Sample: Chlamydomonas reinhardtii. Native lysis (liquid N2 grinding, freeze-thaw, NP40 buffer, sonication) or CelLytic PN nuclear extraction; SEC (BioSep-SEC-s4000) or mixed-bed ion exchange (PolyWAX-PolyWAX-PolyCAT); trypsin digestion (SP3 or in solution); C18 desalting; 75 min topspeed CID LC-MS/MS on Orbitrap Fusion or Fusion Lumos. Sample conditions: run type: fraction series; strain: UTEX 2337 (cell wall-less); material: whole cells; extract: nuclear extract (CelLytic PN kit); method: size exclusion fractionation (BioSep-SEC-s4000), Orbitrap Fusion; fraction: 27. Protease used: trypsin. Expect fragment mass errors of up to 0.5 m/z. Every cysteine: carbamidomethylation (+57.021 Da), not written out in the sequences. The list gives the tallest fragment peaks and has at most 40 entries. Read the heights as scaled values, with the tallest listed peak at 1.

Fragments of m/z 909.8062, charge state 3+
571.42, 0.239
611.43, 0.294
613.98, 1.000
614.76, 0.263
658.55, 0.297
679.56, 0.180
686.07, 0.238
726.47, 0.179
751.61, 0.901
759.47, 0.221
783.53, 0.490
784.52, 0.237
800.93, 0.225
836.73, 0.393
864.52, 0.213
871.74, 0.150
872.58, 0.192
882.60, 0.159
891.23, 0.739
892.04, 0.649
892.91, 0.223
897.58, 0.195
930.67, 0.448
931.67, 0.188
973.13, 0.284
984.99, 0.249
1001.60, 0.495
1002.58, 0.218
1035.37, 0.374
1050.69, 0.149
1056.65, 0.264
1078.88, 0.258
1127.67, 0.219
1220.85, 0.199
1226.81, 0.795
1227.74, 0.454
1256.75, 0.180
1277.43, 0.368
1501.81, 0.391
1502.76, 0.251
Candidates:
- SAEEVLKDALAENMPGAAFGDPLLIR 99%
Modified residues: none | Chemical formula: C120H195N31O39S | Calculated monoisotopic mass: 2726.3949 Da | Precursor error: +0.7 ppm | Bonds covered: 10 of 25 | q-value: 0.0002 | Source protein: ubiquitinyl hydrolase 1 (CHLRE_07g336200v5, A0A2K3DKA3) | Protein positions: 1188-1213 | Taxon: Chlamydomonas reinhardtii | Measured neutral mass: 2726.397 Da | Order not shown by the fragments: S1-D8, A9-L10, P15-A18, D21-I25
Peak identities: 726.47 y6; 783.53 y7; 930.67 y8; 1226.81 y12; 613.98 y12 2+; 679.56 y13 2+; 800.93 y15 2+; 836.73 y16 2+; 872.58 b8; 1056.65 b10; 1127.67 b11; 1256.75 b12; 686.07 b13 2+; 1501.81 b14; 751.61 b14 2+; 973.13 b19 2+; 1277.43 b25 2+; 611.43 y5 or b6-H2O; 1001.60 y9 or b20 2+; 1220.85 y23 2+ or b24 2+; 784.52 y7 iso1; 931.67 y8 iso1; 1227.74 y12 iso1; 1502.76 b14 iso1